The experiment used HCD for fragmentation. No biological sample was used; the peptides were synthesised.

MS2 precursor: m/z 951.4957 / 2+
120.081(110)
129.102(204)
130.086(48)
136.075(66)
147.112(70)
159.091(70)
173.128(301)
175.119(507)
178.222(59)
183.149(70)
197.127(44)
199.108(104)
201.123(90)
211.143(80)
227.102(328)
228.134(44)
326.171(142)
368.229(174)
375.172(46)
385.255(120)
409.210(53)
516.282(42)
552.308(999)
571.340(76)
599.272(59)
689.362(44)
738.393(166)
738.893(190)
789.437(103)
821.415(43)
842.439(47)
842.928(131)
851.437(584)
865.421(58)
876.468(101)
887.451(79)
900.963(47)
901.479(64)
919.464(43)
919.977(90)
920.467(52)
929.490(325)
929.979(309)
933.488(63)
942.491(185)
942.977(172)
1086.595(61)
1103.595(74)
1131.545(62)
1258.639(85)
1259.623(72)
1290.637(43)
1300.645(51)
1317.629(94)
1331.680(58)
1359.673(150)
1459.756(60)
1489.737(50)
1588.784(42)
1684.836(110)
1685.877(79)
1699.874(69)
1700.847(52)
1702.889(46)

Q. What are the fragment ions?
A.
- y1, 175.119
- y3, 385.255
- y4, 571.340
- y6, 789.437
- y7, 876.468
- y9, 1103.595
- y9++, 552.308
- y13++, 738.393
- y15++, 851.437
- y16++, 900.963
- b2, 201.123
- b13, 1331.680
- y3-NH3, 368.229
- y9-NH3, 1086.595
- y11-NH3, 1258.639
- y12-NH3, 1359.673
- y15-NH3, 1684.836
- y15-H2O++, 842.439
- y15-NH3++, 842.928
- b4-H2O, 409.210
- a2, 173.128
- parent-H2O++, 942.491
- parent-NH3++, 942.977
- internal PL-CO, 183.149
- internal VP, 197.127
- internal PE-CO, 199.108
- internal PL, 211.143
- internal PE, 227.102
- internal VPE, 326.171
- imm. F, 120.081
- imm. W, 159.091
- y13++ M+1, 738.893

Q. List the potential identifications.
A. TVPEVTGDARSAFWPLR
Confidence in the match: 0.99

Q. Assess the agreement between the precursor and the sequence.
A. Theoretical m/z = 951.4970, thus error = -1.4 ppm.

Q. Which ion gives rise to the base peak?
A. That's y9++ at m/z 552.308, in other words the last 9 residues (ARSAFWPLR), charge 2+.

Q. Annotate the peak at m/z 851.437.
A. Peak m/z 851.437 -> y15++: the last 15 residues (PEVTGDARSAFWPLR), charge 2+.